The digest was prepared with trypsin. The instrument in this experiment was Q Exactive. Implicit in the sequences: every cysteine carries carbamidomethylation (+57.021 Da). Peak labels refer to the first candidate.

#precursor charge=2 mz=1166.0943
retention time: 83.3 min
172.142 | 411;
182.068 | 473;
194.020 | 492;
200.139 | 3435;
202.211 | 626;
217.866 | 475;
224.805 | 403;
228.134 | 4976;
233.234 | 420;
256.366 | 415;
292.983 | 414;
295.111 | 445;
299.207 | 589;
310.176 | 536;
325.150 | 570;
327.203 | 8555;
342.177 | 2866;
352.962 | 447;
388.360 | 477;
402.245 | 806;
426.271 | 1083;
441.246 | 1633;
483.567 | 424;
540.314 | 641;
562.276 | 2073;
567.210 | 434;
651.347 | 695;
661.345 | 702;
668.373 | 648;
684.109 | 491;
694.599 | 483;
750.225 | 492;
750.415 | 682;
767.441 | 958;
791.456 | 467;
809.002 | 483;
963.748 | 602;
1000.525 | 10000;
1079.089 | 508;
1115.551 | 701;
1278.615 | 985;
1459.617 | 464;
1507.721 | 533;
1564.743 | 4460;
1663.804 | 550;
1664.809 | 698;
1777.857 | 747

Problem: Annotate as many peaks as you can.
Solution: 1000.525 [y8]; 327.203 [b3]; 228.134 [b2]; 1564.743 [y13]; 200.139 [a2]; 342.177 [internal VQN]; 562.276 [y4]; 441.246 [internal VVQN]; 426.271 [b4]; 1278.615 [y10]; 767.441 [b7]; 402.245 [y3]; 1777.857 [y15]; 661.345 [y5]; 1115.551 [y9]; 1664.809 [y14 iso1]; 651.347 [b6-NH3]; 750.415 [b7-NH3]; 668.373 [b6]; 299.207 [a3]; 1663.804 [y14]; 310.176 [b3-NH3]; 1507.721 [y12]

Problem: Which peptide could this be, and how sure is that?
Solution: {"NLVVQNVGTQYDPLEVCLNR": "99%"}